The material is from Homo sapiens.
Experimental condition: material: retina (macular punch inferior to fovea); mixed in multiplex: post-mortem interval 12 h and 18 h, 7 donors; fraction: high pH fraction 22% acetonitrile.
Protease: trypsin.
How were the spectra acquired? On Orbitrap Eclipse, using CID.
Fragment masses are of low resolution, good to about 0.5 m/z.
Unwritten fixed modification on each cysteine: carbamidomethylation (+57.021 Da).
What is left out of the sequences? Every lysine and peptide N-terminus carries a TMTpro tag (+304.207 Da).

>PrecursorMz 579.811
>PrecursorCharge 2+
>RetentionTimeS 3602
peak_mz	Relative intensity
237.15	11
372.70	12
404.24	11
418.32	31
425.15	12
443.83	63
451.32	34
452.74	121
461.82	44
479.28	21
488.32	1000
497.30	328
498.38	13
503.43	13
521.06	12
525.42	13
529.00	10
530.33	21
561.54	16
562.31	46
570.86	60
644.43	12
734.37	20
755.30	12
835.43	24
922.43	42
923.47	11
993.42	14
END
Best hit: VVACTSAF (0.90)
Modified residues: only the fixed ones; Formula: C45[13C]7H84N10[15N]2O15S; Calculated monoisotopic mass: 1157.6075 Da; Matched intensity: 8%; Source protein: Flavin reductase (NADPH) (BLVRB, P30043); Organism: Homo sapiens; Measured neutral mass: 1157.607 Da
Assigned peaks: 404.24 [b1], 570.86 [parent-H2O^2], 734.37 [b4], 835.43 [b5], 922.43 [b6], 923.47 [b6 M+1]